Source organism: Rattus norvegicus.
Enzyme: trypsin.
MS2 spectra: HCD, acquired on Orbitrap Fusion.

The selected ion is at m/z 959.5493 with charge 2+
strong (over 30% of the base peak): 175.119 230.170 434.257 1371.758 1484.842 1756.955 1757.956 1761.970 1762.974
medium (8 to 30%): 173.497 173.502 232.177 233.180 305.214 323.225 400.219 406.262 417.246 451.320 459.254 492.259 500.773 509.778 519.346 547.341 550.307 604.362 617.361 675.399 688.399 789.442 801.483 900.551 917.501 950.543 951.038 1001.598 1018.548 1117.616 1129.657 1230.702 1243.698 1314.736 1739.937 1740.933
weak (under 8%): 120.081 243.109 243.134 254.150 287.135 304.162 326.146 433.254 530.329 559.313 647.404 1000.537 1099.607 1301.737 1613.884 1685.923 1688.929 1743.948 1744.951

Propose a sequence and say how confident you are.
(+304.21)-ELGANQTVIASILER - 0.99

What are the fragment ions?
y1 175.12
int(NQ) 243.11
int(LE) 243.13
y2-NH3 287.14
y2 304.16
whole tag 305.21
y3-NH3 400.22
a1 406.26
y3 417.25
b1 434.26
a2 519.35
y4 530.33
b2 547.34
b3 604.36
y5 617.36
a4 647.40
b4 675.40
y6 688.40
b5 789.44
y7 801.48
y8 900.55
b6 917.50
precursor-H2O 2+ 950.54
precursor-NH3 2+ 951.04
b7-H2O 1000.54
y9 1001.60
b7 1018.55
b8-H2O 1099.61
b8 1117.62
y10 1129.66
b9 1230.70
y11 1243.70
b10 1301.74
y12 1314.74
y13 1371.76
y14 1484.84

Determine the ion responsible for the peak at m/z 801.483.
What appears at m/z 801.483 is y7, namely the last 7 residues (IASILER), charge 1+.

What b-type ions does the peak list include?
b1, b2, b3, b4, b5, b6, b7, b8, b9 and b10.

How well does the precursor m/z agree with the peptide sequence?
theoretical_mz=959.5501; error=-0.8 ppm.

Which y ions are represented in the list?
y1, y2, y3, y4, y5, y6, y7, y8, y9, y10, y11, y12, y13 and y14.